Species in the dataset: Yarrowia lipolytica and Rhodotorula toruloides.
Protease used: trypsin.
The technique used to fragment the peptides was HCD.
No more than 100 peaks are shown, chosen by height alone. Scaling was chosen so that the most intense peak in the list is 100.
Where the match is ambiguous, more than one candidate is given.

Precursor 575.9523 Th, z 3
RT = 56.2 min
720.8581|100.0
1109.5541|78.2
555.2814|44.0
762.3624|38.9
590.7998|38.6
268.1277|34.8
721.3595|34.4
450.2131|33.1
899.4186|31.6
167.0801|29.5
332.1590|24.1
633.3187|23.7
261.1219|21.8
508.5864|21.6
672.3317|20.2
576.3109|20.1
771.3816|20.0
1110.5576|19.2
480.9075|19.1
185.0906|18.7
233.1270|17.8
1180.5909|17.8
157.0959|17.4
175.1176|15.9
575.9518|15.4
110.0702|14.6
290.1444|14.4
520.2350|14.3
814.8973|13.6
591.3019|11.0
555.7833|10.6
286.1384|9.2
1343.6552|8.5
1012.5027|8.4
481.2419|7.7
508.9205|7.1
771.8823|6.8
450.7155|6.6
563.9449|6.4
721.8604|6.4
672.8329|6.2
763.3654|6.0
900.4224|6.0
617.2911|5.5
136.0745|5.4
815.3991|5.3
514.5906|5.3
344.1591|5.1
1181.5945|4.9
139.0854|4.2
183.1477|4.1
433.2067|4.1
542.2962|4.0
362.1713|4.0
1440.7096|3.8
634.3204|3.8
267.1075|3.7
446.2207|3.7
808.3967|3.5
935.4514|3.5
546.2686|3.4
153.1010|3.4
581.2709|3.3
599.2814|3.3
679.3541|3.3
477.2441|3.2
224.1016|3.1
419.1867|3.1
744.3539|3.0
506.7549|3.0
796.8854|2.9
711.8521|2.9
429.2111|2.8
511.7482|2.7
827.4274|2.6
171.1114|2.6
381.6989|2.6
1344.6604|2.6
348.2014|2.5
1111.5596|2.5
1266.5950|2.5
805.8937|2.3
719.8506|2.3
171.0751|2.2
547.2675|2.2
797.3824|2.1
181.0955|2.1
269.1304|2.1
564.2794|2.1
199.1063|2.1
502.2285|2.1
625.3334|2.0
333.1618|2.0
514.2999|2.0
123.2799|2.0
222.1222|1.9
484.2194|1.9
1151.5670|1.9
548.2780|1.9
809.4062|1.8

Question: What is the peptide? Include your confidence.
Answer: PSTPYAPIHEITEDR 99%

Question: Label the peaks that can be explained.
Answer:
  110.0702 immonium H
  136.0745 immonium Y
  157.0959 a2
  167.0801 b2-H2O
  171.1114 int TP-CO
  175.1176 y1
  181.0955 int TP-H2O
  185.0906 b2
  199.1063 int TP
  233.1270 int PY-CO
  261.1219 int PY
  267.1075 int HE
  268.1277 b3-H2O
  269.1304 b3-H2O isotope
  286.1384 b3
  290.1444 y2
  332.1590 int PYA
  333.1618 int PYA isotope
  344.1591 int TPY-H2O
  348.2014 int PIH
  362.1713 int TPY
  419.1867 y3
  429.2111 int PYAP
  433.2067 int TPYA
  450.2131 y7++
  450.7155 y7++ isotope
  477.2441 int PIHE
  480.9075 y12+++
  481.2419 int HEIT
  502.2285 y4-H2O
  506.7549 y8++
  514.5906 y13+++
  520.2350 y4
  542.2962 int PYAPI
  555.2814 y9++
  555.7833 y9++ isotope
  575.9518 parent+++
  590.7998 y10++
  591.3019 y10++ isotope
  599.2814 b6-H2O
  617.2911 b6
  633.3187 y5
  634.3204 y5 isotope
  672.3317 y11++
  672.8329 y11++ isotope
  679.3541 int PYAPIH
  711.8521 y12-H2O++
  720.8581 y12++
  721.3595 y12++ isotope
  721.8604 y12++ 2nd isotope
  744.3539 y6-H2O
  762.3624 y6
  763.3654 y6 isotope
  771.3816 y13++
  771.8823 y13++ isotope
  805.8937 y14-H2O++
  814.8973 y14++
  815.3991 y14++ isotope
  827.4274 b8
  899.4186 y7
  900.4224 y7 isotope
  1012.5027 y8
  1109.5541 y9
  1110.5576 y9 isotope
  1111.5596 y9 2nd isotope
  1180.5909 y10
  1181.5945 y10 isotope
  1343.6552 y11
  1344.6604 y11 isotope
  1440.7096 y12